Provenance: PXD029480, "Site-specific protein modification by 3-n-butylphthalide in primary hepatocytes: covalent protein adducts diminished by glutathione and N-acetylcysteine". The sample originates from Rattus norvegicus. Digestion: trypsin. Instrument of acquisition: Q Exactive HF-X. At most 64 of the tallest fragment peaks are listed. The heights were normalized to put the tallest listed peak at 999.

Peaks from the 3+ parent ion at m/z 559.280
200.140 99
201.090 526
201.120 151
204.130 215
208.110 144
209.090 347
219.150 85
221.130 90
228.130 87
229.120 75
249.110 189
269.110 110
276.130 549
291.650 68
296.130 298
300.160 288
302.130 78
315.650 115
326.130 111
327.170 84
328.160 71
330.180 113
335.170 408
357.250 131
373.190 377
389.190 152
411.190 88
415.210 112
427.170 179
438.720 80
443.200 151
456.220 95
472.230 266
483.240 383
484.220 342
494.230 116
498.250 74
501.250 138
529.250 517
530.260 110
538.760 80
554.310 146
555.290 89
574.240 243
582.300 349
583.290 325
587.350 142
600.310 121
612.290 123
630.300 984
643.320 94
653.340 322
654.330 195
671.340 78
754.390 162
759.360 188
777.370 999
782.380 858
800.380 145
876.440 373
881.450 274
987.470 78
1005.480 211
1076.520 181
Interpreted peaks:
y2: 204.130
y3: 335.170
y4: 472.230
y5: 529.250
y6: 630.300
y6++: 315.650
y7: 777.370
y7++: 389.190
y8: 876.440
y8++: 438.720
y9: 1005.480
y10: 1076.520
y10++: 538.760
b3: 373.190
b4: 501.250
b5: 600.310
b6: 671.340
b7: 800.380
y6-H2O: 612.290
y7-H2O: 759.360
y9-H2O: 987.470
y9-H2O++: 494.230
y10-NH3++: 530.260
y12-H2O++: 643.320
b2-H2O: 208.110
b2-NH3: 209.090
b4-H2O: 483.240
b4-NH3: 484.220
b5-H2O: 582.300
b5-NH3: 583.290
b6-H2O: 653.340
b6-NH3: 654.330
b7-H2O: 782.380
b8-H2O: 881.450
internal-FQ: 276.130
internal-TGHM: 427.170
internal-FTGH: 443.200
Ranking: {"QPFQVAEVFTGHMGK": "99%"}
Modifications: none
Formula: C76H114N20O21S
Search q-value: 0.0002
Peptide ends: one end was not made by the enzyme